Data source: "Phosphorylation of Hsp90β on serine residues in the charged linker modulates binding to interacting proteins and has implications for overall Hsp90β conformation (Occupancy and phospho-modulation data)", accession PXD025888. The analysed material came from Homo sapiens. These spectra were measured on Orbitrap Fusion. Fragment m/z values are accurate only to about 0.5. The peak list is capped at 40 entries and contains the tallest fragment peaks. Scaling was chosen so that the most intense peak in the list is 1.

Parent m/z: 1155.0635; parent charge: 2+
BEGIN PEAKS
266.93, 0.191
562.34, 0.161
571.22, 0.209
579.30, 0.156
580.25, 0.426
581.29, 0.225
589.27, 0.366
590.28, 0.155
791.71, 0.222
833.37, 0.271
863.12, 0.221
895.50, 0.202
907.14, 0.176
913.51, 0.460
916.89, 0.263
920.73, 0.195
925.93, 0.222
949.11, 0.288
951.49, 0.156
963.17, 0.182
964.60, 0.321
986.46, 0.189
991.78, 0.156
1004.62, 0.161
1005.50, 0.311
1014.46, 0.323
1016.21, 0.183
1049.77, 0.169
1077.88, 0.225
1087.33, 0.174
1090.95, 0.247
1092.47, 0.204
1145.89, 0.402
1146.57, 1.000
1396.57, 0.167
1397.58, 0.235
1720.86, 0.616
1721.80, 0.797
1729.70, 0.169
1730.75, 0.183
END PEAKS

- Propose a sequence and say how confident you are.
  EGK(+8)HEPVQPSAHHSAEPAEAGK(+8)
P(correct): 99%
Not ruled out: none

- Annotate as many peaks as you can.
  1721.80 -> y17 isotope; 1720.86 -> y17; 913.51 -> b8; 580.25 -> y6; 1145.89 -> precursor-18^2; 589.27 -> b5; 1014.46 -> b19^2; 1090.95 -> y21^2; 925.93 -> y18^2; 571.22 -> b5-18 or y11^2; 895.50 -> b8-18; 986.46 -> y10-18; 1730.75 -> b16 isotope; 1729.70 -> b16; 1049.77 -> b20^2; 1396.57 -> y14; 1004.62 -> y10; 562.34 -> y6-18 or y11-18^2; 590.28 -> b5 isotope

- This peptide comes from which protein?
  Methyl-CpG-binding protein 2 (MECP2, P51608), residues 40 to 61.